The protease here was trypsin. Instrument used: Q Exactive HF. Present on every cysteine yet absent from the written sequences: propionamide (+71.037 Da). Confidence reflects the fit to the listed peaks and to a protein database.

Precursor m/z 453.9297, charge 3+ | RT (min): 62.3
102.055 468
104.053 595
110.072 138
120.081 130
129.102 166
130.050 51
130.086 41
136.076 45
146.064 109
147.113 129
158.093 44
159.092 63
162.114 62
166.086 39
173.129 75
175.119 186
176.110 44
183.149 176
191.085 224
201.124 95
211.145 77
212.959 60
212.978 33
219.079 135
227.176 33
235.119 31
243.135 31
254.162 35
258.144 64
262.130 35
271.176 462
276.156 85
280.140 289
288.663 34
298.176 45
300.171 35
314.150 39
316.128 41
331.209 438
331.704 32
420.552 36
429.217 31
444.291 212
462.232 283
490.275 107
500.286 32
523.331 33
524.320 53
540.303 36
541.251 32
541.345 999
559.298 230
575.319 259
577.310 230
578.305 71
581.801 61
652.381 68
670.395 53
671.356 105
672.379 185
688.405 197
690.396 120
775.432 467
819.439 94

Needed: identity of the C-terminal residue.
It is arginine (R).

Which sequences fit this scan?
AAHPLSIEPIGVR (prob. 99%)

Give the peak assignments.
immonium E 102.055
immonium H 110.072
y1-NH3 158.093
LS-CO internal 173.129
y1 175.119
PL-CO internal 183.149
LS internal 201.124
PL internal 211.145
HP internal 235.119
IE internal 243.135
b3-H2O 262.130
y5++ 271.176
b3 280.140
PLS internal 298.176
y3 331.209
y4 444.291
b5 490.275
y5-NH3 524.320
PLSIE internal 540.303
y5 541.345
b6-H2O 559.298
b6 577.310
y6-H2O 652.381
y6 670.395
b7-H2O 672.379
b7 690.396
b8 819.439

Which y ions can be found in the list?
y1, y3, y4, y5 and y6.

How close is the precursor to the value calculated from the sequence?
A theoretical m/z of 453.9296 puts the error at +0.2 ppm.

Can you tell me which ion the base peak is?
The peak at m/z 541.345 is assigned to y5, which represents the last 5 residues (PIGVR), charge 1+.